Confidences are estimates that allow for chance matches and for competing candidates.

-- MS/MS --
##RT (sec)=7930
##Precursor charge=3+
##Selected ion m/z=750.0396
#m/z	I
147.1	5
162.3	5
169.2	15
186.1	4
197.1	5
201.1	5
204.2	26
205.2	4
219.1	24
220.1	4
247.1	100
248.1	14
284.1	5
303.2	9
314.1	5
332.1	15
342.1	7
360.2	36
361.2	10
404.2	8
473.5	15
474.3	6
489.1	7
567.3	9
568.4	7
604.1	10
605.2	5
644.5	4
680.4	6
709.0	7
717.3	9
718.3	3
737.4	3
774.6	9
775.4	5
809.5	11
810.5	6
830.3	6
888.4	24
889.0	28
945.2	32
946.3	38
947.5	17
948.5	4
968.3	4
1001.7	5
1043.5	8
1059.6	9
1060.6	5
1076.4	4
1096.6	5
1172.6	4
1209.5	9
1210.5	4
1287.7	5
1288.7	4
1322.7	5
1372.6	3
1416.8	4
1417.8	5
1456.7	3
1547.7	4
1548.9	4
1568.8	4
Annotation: {"147.1": "y1 +K", "204.2": "y2 +G", "303.2": "y3 +V", "404.2": "y4 +T", "567.3": "y5 +Y", "284.1": "y5++", "680.4": "y6 +I", "809.5": "y7 +E", "946.3": "y8 +H", "1059.6": "y9 +I", "1172.6": "y10 +L", "1287.7": "y11 +D", "644.5": "y11++", "1416.8": "y12 +E", "709.0": "y12++", "1547.7": "y13 +M", "774.6": "y13++", "888.4": "y14++ +C(+125.05)", "945.2": "y15++ +I", "1001.7": "y16++ +I", "247.1": "b2 +(+26.02)-YG", "360.2": "b3 +I", "1076.4": "b8", "1568.8": "b12", "186.1": "y2-H2O", "219.1": "a2", "332.1": "a3", "361.2": "b3 isotope", "810.5": "y7 isotope", "947.5": "y8 isotope", "1060.6": "y9 isotope", "1288.7": "y11 isotope", "1548.9": "y13 isotope"}
ID: (+26.02)-YGIIC(+125.05)MEDLIHEIYTVGK (85%) / none of these (15%)
Theoretical neutral mass: 2247.0956 Da
Bond coverage: 16 of 17
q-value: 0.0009
Source protein: Large ribosomal subunit protein uL30 (RPL7, P18124)
Residues: 182-199
Measured neutral mass: 2247.097 Da
Residues the ladder does not order: Y1-G2

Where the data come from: Species in the dataset: Homo sapiens and Mus musculus. In situ TCA precipitation, lysis with NEM thiol blocking, acetone re-precipitation, in-gel trypsin digestion; C18 nanoLC 130-min gradient, Orbitrap Fusion Lumos with FAIMS (-40/-55/-70 V), DDA with HCD and ion-trap MS2. The proteins were cleaved with trypsin. Instrument: Orbitrap Fusion Lumos, HCD. Fragment tolerance: 0.5 m/z.